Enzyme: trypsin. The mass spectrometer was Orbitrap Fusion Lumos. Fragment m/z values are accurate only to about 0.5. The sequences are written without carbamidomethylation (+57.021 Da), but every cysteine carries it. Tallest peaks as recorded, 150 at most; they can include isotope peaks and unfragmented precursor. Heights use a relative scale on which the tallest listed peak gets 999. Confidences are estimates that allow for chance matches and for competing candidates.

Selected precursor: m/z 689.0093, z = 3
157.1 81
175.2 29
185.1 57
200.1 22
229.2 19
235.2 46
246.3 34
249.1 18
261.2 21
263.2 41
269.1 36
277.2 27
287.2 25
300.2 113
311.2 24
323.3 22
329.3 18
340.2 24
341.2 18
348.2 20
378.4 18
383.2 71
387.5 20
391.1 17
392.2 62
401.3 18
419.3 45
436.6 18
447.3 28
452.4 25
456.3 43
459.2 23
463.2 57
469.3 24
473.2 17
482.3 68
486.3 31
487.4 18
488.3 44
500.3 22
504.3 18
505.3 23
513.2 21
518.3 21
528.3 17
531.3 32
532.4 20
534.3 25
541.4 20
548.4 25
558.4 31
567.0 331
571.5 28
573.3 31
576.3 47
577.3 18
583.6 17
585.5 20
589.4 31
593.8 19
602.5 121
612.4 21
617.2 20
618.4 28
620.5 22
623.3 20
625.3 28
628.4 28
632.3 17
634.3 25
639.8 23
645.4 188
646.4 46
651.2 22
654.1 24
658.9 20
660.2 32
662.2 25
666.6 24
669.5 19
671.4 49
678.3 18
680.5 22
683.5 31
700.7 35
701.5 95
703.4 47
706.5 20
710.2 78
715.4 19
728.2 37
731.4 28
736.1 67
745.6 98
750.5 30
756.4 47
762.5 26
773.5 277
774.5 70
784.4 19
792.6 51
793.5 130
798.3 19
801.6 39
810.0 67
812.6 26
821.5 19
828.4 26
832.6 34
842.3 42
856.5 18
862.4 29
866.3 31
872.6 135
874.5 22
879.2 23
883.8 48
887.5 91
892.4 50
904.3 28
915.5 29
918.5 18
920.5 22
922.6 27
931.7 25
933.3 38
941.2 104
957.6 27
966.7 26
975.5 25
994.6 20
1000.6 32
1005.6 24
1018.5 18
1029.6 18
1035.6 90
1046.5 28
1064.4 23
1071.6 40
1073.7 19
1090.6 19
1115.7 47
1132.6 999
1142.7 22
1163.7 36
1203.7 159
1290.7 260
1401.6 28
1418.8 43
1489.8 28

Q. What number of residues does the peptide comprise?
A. Number of residues: 18.

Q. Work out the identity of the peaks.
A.
* 175.2 = y1 +R
* 246.3 = y2 +A
* 383.2 = y3 +H
* 482.3 = y4 +V
* 645.4 = y5 +Y
* 773.5 = y6 +Q
* 872.6 = y7 +V
* 1035.6 = y8 +Y
* 1132.6 = y9 +P
* 567.0 = y9++
* 1203.7 = y10 +A
* 602.5 = y10++
* 1290.7 = y11 +S
* 1418.8 = y12 +Q
* 1489.8 = y13 +A
* 745.6 = y13++
* 810.0 = y14++ +E
* 941.2 = y16++ +DF
* 185.1 = b2 +AL
* 300.2 = b3 +D
* 447.3 = b4 +F
* 576.3 = b5 +E
* 862.4 = b8 +AQS
* 756.4 = y6-NH3
* 157.1 = y1-H2O or a2
* 577.3 = b5 isotope
* 646.4 = y5 isotope
* 774.5 = y6 isotope

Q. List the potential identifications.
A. ALDFEAQSAPYVQYVHAR, high, 99%